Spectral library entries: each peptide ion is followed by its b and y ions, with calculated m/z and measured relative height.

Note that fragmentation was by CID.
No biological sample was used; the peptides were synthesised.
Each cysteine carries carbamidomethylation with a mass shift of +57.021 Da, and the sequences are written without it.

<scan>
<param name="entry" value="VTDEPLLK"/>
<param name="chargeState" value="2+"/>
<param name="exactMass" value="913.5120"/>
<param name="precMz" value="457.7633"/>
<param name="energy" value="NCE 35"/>
<x>714.403 201.123 815.451 470.334 408.229 599.376 768.414 445.193 316.150 147.113 260.197 655.330 373.281 357.705 300.192 542.246</x>
<intensity>100 30 23 8 7 7 5 4 2 2 1 1 1 1 1 1</intensity>
<ann>"y6" "b2" "y7" "y4" "y7++" "y5" "b7" "b4" "b3" "y1" "y2" "b6" "y3" "y6++" "y5++" "b5"</ann>
</scan>

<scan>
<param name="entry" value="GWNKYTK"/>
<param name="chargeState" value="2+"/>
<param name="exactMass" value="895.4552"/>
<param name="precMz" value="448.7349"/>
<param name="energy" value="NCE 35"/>
<x>653.362 244.108 420.224 411.224 750.357 539.319 649.309 248.160 327.184 147.113 358.151 486.246 325.158 270.163 839.441</x>
<intensity>100 43 35 32 25 21 10 10 10 9 8 6 1 1 1</intensity>
<ann>"y5" "b2" "y6++" "y3" "b6" "y4" "b5" "y2" "y5++" "y1" "b3" "b4" "b5++" "y4++" "y6"</ann>
</scan>

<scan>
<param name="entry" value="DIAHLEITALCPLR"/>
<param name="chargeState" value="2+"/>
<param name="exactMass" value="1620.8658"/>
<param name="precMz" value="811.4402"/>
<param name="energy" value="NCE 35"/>
<x>1072.582 1185.666 661.866 830.455 943.539 679.341 545.286 729.408 550.298 792.425 697.385 1077.594 437.214 658.370 385.256 1237.625 753.927 893.473 964.510 1322.725 1447.761 1393.762 667.842 724.384 300.155 288.203 1334.677 593.337 482.759 472.273 539.301 447.240 229.118</x>
<intensity>100 63 58 57 45 36 36 30 29 29 26 26 25 23 14 13 13 13 10 8 3 3 1 1 1 1 1 1 1 1 1 1 1</intensity>
<ann>"y9" "y10" "y11++" "y7" "y8" "b6" "y4" "y6" "b5" "b7" "y12++" "b10" "b4" "y5" "y3" "b11" "y13++" "b8" "b9" "y11" "b13" "y12" "b12++" "b13++" "b3" "y2" "b12" "y10++" "b9++" "y8++" "b10++" "b8++" "b2"</ann>
</scan>

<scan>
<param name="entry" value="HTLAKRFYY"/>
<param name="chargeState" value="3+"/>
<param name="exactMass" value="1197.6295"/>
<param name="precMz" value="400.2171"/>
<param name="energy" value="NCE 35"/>
<x>509.285 531.293 182.081 388.708 480.769 324.661 239.114 551.330 345.145 427.753 648.314 492.213 423.235 354.219 424.227 847.446 776.409 352.198 120.061 276.169 212.121 176.603 707.431</x>
<intensity>100 73 46 23 20 18 14 13 8 8 8 7 5 3 3 3 3 2 2 1 1 1 1</intensity>
<ann>"b8++" "y8++" "y1" "y5++" "y7++" "y4++" "b2" "b5" "y2" "b7++" "y4" "y3" "b4" "b6++" "y6++" "y6" "y5" "b3" "b2++" "b5++" "b4++" "b3++" "b6"</ann>
</scan>

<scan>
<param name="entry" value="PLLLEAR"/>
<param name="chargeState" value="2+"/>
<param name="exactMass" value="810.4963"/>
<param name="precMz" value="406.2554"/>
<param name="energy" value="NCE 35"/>
<x>601.367 211.144 488.283 246.156 324.228 375.199 714.451 566.355 437.312 175.119 637.392 357.729 301.187</x>
<intensity>100 35 32 21 18 12 11 11 5 1 1 1 1</intensity>
<ann>"y5" "b2" "y4" "y2" "b3" "y3" "y6" "b5" "b4" "y1" "b6" "y6++" "y5++"</ann>
</scan>